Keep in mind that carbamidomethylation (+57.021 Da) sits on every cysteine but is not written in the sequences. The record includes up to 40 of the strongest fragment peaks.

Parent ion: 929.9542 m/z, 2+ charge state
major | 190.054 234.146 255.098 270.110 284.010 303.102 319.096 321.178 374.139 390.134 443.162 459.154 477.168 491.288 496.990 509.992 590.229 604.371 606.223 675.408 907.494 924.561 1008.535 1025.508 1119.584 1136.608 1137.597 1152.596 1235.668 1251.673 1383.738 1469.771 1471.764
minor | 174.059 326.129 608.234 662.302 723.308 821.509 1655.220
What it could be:
1) (ac)-M(ox)EASFVQTTMALGLSSK [0.99]
Precursor error: +4.6 ppm
Backbone bonds with an ion: 13 of 16
Protein match: RUN domain-containing protein 3A (RUNDC3A, Q59EK9)
Residues: 1-17
Protein's organism: Homo sapiens
Annotated peaks: [(234.146, "y2"), (321.178, "y3"), (491.288, "y5"), (604.371, "y6"), (675.408, "y7"), (907.494, "y9"), (1008.535, "y10"), (1136.608, "y11"), (1235.668, "y12"), (1469.771, "y14"), (190.054, "b1"), (319.096, "b2"), (390.134, "b3"), (477.168, "b4"), (723.308, "b6"), (1119.584, "y11-NH3"), (255.098, "b2-CH4SO"), (459.154, "b4-H2O"), (606.223, "b5-H2O")]

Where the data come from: The sample was taken from Homo sapiens. The peptides result from digestion with trypsin. Fragmented using HCD.